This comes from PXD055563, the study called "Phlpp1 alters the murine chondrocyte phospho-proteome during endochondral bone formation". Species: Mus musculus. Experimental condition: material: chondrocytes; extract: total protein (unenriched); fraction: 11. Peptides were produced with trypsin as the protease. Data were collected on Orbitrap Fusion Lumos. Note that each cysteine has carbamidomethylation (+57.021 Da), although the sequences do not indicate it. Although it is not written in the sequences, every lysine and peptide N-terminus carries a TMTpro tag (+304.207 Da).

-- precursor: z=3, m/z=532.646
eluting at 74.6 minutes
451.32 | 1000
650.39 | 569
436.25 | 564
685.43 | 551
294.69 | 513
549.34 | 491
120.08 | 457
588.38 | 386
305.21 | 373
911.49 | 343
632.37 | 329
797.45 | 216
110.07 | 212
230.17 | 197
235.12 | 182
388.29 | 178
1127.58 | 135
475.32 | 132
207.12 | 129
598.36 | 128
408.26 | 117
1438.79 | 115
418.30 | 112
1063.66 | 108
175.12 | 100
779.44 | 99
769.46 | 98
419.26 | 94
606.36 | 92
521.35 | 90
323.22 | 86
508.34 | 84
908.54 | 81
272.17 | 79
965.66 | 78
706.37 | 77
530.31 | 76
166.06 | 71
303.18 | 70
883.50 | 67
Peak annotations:
110.07 → immonium H
120.08 → immonium F
207.12 → internal PH-CO
235.12 → internal PH
294.69 → y2++
305.21 → intact tag
408.26 → a1
436.25 → b1
451.32 → y1
521.35 → a2
549.34 → b2
588.38 → y2
632.37 → b3-H2O
650.39 → b3
685.43 → y3
769.46 → a4
779.44 → b4-H2O
797.45 → b4
883.50 → a5
911.49 → b5
Rank 1: MLTFNPHK, probability 0.99
Modifications: only the fixed ones | Formula: C61[13C]14H120N14[15N]4O17S | Calculated mass: 1594.9151 Da | Matched intensity: 76%